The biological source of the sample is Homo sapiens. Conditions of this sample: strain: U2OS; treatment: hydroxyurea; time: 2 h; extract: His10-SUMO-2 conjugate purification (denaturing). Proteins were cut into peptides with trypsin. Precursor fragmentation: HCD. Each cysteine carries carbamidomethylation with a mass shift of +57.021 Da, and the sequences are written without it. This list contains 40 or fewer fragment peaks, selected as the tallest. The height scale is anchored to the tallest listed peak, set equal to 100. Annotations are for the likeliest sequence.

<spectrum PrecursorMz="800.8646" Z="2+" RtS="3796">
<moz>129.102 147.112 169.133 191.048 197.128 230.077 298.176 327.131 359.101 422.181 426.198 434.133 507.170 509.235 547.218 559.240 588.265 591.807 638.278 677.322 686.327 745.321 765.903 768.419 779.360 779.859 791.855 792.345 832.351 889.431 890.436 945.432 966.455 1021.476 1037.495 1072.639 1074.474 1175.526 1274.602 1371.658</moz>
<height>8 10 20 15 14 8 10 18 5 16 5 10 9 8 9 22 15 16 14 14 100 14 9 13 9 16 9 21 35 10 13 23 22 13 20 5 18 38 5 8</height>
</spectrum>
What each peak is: 422.181 -> y3 +SCR; 559.240 -> y4 +H; 745.321 -> y5 +W; 832.351 -> y6 +S; 945.432 -> y7 +L; 1074.474 -> y8 +E; 1175.526 -> y9 +T; 588.265 -> y9++; 1274.602 -> y10 +V; 1371.658 -> y11 +P; 686.327 -> y11++; 230.077 -> b2 +(carb)-GE; 327.131 -> b3 +P; 426.198 -> b4 +V; 677.322 -> y11-H2O++; 509.235 -> b5-H2O; 638.278 -> b6-H2O; 791.855 -> p-H2O++; 792.345 -> p-NH3++; 169.133 -> PV-CO internal; 197.128 -> PV internal; 298.176 -> PVT internal
Likeliest peptide: (carb)-GEPVTELSWHSCR (prob. 99%)
Modifications: carbamylation on the N-terminus
Mass error: +2.9 ppm
Bond coverage: 9 of 12
Measured neutral mass: 1599.715 Da
Stretches of unproven order: G1-E2, S11-R13